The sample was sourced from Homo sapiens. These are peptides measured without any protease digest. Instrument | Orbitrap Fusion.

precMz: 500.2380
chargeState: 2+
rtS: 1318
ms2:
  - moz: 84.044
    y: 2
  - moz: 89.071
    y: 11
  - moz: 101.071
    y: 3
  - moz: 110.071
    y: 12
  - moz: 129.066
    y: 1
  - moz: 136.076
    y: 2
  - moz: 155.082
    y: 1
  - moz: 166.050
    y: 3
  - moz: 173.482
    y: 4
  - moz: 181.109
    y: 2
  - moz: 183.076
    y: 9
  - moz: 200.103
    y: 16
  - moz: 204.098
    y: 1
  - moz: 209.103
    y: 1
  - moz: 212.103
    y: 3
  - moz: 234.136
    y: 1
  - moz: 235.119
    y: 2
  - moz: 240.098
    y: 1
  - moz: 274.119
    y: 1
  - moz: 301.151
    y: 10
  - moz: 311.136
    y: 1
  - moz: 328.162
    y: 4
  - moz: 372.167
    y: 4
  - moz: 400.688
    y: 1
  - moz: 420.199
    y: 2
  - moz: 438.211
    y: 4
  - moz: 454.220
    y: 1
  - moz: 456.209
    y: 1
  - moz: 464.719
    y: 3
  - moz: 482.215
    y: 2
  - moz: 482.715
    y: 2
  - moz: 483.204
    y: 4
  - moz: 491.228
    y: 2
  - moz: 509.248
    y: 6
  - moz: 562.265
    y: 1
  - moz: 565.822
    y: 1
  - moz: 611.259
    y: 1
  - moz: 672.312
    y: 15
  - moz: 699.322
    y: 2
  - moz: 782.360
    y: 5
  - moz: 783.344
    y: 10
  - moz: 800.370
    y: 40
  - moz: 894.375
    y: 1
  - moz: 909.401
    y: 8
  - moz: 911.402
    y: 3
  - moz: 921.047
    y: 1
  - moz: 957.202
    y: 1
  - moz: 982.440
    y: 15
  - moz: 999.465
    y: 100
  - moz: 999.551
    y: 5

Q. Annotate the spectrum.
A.
204.098  y2
301.151  y3
438.211  y4
509.248  y5
672.312  y6
800.370  y7
400.688  y7²⁺
464.719  y8²⁺
200.103  b2
328.162  b3
491.228  b4
562.265  b5
699.322  b6
420.199  y4-H2O
783.344  y7-NH3
911.402  y8-NH3
456.209  y8-NH3²⁺
183.076  b2-NH3
311.136  b3-NH3
999.465  parent
181.109  AH-CO internal
209.103  AH internal
212.103  PN internal
235.119  HP internal
372.167  YAH internal
84.044  Imm-Q-NH3
101.071  Imm-Q
110.071  Imm-H
136.076  Imm-Y

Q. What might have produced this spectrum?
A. AQQYAHPNA, near certain

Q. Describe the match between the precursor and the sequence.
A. Since the calculated m/z is 500.2358, the error works out to +4.5 ppm.

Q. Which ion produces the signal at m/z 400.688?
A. The peak at m/z 400.688 is the ion y7²⁺, which here means the last 7 residues (QYAHPNA), charge 2+.

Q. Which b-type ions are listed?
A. b2, b3, b4, b5 and b6.

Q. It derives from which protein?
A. Ataxin-2 (ATXN2, Q99700), residues 1130 to 1138.